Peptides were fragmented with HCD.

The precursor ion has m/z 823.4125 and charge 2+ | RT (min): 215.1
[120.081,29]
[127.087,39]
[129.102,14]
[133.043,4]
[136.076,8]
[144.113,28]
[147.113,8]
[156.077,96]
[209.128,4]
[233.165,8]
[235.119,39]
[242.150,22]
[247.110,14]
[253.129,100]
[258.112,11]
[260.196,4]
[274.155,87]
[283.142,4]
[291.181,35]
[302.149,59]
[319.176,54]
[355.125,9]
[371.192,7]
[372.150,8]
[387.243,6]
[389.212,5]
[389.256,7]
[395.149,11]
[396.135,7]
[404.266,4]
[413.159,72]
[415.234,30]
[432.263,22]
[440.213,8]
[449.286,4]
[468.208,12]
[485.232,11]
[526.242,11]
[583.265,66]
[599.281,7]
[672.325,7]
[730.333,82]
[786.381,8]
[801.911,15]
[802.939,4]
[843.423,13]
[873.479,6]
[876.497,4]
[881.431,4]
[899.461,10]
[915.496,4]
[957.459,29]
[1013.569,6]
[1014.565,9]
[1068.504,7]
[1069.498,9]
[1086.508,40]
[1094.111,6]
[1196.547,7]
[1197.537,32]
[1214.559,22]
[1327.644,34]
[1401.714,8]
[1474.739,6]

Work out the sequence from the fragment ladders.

The precursor at m/z 823.4125 with charge 2+ has a neutral mass of 1644.810 Da.

Stepping through the y ions from the C-terminus, beginning from water plus a proton (19.018):
y1 156.077: +137.059 = H
y2 253.129: +97.052 = P
y3 413.159: +160.030 = C(+57.02)
y4 526.242: +113.083 = L/I
y5 583.265: +57.023 = G
y6 730.333: +147.068 = F
y7 843.423: +113.090 = L/I
y8 957.459: +114.036 = N
y9 1086.508: +129.049 = E
y10 1214.559: +128.051 = Q
y11 1327.644: +113.085 = L/I
Difference between MH+ and the last y ion: 318.17 = a stretch of undetermined residues

b ladder as read from the N-terminus, with a proton (1.007) as the base:
b(n) 319.176: +318.169 = a stretch of undetermined residues
b(n) 432.263: +113.087 = L/I

The steps fix (318.169 Da)LQENLFGLC[+57.0215]PH, where a mass stands for residues that they leave open. I and L are not distinguished.

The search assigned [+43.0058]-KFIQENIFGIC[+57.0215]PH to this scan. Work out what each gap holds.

The gap of 318.169 is [+43.0058]-KF, calculated 318.169.
Its calculated mass is 1644.808 Da, and the precursor gives 1644.810.

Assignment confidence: near certain
Explained peaks: 253.129 is y2 | 156.077 is y1 | 730.333 is y6 | 413.159 is y3 | 583.265 is y5 | 302.149 is b2-NH3 | 319.176 is b2 | 1086.508 is y9 | 235.119 is y2-H2O | 291.181 is a2 | 1327.644 is y11 | 1197.537 is y10-NH3 | 415.234 is b3-NH3 | 957.459 is y8 | 120.081 is immonium F | 144.113 is a1 | 242.150 is int. IQ | 432.263 is b3 | 1214.559 is y10 | 843.423 is y7 | 395.149 is y3-H2O | 485.232 is int. IQEN | 526.242 is y4 | 899.461 is b7-NH3 | 372.150 is int. QEN | 786.381 is b6-NH3 | 371.192 is int. IQE | 1196.547 is y10-H2O | 133.043 is immonium C(cam) | 404.266 is a3